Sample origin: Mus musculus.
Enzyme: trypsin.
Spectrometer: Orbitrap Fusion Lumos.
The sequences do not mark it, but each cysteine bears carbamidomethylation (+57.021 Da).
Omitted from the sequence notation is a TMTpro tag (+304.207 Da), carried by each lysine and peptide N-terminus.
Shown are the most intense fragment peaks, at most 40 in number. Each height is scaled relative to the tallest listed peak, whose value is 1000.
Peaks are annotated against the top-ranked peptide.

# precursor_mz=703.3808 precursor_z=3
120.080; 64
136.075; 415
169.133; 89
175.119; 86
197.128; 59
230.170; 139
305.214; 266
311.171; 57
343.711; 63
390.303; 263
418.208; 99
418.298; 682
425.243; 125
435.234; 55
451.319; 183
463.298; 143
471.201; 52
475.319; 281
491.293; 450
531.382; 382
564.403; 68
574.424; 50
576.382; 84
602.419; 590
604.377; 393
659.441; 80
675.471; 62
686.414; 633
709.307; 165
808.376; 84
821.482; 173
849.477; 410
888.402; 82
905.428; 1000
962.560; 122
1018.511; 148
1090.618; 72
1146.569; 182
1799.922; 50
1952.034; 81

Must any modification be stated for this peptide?
No reportable modification.

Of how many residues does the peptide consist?
Its length is 15 residues.

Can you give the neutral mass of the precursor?
That works out to 2107.121 Da: (m/z − 1.00728) × 3.

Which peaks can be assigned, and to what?
y1 +R at 175.119, y3 +PY at 435.234, y5 +NC at 709.307, y6 +V at 808.376, y7 +P at 905.428, y8 +I at 1018.511, y9 +Q at 1146.569, b1 +L at 418.298, b2 +G at 475.319, b4 +PN at 686.414, b5 +Y at 849.477, b6 +L at 962.560, b7 +Q at 1090.618, y3-17 at 418.208, y7-17 at 888.402, a1 at 390.303, a5 at 821.482, int(PV-28) at 169.133, int(PV) at 197.128, int(PVN) at 311.171, int(PVNC) at 471.201, Imm-Y at 136.075, tag ion at 305.214

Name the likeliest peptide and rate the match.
{"LGPNYLQIPVNCPYR": "99%"}